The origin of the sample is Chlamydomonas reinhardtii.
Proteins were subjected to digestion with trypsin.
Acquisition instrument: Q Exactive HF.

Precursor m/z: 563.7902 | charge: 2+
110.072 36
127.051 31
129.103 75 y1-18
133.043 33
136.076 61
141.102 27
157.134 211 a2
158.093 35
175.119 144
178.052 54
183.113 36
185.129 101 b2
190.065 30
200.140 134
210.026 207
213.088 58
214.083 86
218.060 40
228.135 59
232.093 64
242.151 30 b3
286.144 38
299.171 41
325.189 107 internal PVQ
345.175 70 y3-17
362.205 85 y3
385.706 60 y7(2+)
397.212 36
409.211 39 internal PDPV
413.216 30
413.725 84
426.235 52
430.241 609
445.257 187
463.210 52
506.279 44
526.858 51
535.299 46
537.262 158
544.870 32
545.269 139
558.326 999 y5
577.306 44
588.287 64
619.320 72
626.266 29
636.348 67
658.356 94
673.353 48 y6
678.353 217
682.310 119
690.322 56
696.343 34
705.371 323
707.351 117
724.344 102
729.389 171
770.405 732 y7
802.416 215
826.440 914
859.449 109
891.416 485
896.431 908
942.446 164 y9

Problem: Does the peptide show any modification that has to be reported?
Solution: None to report.

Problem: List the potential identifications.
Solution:
#1 ALGDPDPVQSK (confidence 99%)